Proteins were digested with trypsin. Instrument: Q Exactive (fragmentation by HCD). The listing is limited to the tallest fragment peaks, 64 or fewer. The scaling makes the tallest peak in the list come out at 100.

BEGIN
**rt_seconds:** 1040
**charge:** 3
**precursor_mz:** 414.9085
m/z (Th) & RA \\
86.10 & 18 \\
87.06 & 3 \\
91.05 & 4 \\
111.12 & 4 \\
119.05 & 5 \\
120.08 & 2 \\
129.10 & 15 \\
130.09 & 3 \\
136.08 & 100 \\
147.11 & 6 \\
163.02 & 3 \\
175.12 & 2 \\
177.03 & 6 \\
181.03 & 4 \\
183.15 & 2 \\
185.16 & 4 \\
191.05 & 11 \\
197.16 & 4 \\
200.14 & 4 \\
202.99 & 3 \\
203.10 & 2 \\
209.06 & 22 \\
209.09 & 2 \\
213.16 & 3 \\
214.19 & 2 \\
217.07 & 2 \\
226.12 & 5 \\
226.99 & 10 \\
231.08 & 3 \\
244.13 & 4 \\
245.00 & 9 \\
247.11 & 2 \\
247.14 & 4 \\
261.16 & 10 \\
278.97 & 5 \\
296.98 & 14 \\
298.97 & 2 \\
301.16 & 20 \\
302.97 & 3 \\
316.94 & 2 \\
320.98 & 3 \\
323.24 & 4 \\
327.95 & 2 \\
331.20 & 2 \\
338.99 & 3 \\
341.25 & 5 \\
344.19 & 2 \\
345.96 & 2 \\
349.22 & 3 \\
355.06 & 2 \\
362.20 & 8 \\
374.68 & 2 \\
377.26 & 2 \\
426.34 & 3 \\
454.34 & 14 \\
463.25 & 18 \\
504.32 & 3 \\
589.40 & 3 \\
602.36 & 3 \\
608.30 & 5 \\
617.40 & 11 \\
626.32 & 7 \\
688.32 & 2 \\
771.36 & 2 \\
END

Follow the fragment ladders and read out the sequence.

Precursor: m/z 414.9085; charge: 3+; neutral mass: 1241.704 Da.

y ladder from the C-terminus, baseline water + proton = 19.018:
y1 147.11: +128.09 = K
y2 261.16: +114.05 = N
y3 362.20: +101.04 = T
y4 463.25: +101.05 = T
y5 626.32: +163.07 = Y
MH+ minus the last y ion: 616.39 = a stretch of undetermined residues

b-ion ladder, read starting at the N-terminus, from a single proton (1.007):
b 341.25: +340.24 = a stretch of undetermined residues
b 454.34: +113.09 = L/I
b 617.40: +163.06 = Y

Combined: (340.24 Da)LYYTTNK. These steps give only the mass of each gap. L is written for L/I.

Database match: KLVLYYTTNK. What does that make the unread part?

Gap 340.24 -> KLV (340.247)
The whole peptide comes to 1241.702 Da, against 1241.704 measured.

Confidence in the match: confident
Labelled peaks: 86.10 -> Imm-L/I, 87.06 -> Imm-N, 129.10 -> y1-H2O+, 130.09 -> y1-NH3+, 136.08 -> Imm-Y, 147.11 -> y1+, 185.16 -> int(LV-CO), 203.10 -> int(TT), 213.16 -> int(LV), 214.19 -> a2+, 244.13 -> y2-NH3+, 261.16 -> y2+, 323.24 -> b3-H2O+, 341.25 -> b3+, 344.19 -> y3-H2O+, 362.20 -> y3+, 426.34 -> a4+, 454.34 -> b4+, 463.25 -> y4+, 589.40 -> a5+, 608.30 -> y5-H2O+, 617.40 -> b5+, 626.32 -> y5+, 771.36 -> y6-H2O+